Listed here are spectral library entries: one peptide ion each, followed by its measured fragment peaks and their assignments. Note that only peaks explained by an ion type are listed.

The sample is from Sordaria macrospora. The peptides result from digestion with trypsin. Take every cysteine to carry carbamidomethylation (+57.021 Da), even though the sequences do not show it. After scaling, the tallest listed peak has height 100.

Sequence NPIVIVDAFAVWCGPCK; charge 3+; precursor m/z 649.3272
147.113	6	y1
159.091	39	immonium W
183.149	5	internal-PI-CO
185.165	3	internal-IV-CO
191.118	3	internal-AF-CO
211.144	3	internal-PI
212.103	3	b2
213.160	2	internal-IV
219.113	4	internal-AF
258.092	4	internal-PC
258.160	2	internal-VW-CO
286.155	4	internal-VW
307.142	7	y2
308.160	4	b3-NH3
310.212	7	internal-PIV
315.111	8	internal-CGP
325.187	18	b3
347.119	3	internal-WC
386.188	2	y3-H2O
395.654	4	y6-NH3^2
404.200	21	y3
423.296	4	internal-PIVI
424.255	22	b4
443.208	4	y4-H2O
461.217	51	y4
520.311	4	b5-NH3
537.340	23	b5
604.224	10	y5-NH3
619.388	3	b6-NH3
621.248	68	y5
636.403	11	b6
637.391	4	internal-PIVIVD
733.426	3	b7-H2O
751.431	31	b7
790.294	3	y6-NH3
804.459	3	b8-H2O
805.438	3	b8-NH3
807.327	100	y6
822.471	58	b8
906.396	57	y7
969.542	15	b9
977.430	29	y8
1124.498	3	y9
Confidence: almost certain